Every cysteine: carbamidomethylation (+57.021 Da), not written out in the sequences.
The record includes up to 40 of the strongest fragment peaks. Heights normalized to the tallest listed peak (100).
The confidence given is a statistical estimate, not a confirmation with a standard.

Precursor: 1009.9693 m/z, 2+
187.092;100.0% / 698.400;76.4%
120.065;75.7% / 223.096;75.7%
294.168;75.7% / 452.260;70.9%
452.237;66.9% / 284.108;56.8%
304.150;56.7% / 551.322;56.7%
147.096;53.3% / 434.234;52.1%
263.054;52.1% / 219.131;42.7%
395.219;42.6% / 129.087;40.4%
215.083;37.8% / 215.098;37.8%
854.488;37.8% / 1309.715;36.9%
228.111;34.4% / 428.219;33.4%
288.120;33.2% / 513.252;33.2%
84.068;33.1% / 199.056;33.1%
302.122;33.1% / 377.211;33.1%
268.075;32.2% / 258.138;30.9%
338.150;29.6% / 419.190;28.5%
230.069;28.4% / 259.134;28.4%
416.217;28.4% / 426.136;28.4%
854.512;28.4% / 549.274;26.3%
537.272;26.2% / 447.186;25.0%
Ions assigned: y5 551.322; y6 +F 698.400; y8 +GV 854.488; y3-H2O 377.211; y4-H2O 434.234; b4-H2O 447.186
Putative IDs:
1) DVSYM(+15.99)DS(+79.97)TGLGVFVGTFK (0.35)
2) DVSYM(+15.99)DST(+79.97)GLGVFVGTFK (0.20)
Measured neutral mass: 2017.924 Da

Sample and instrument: The biological source of the sample is Bacillus subtilis. Conditions of this sample: extract: phosphopeptide enrichment. The protease used was trypsin. The spectra were recorded on TripleTOF 5600.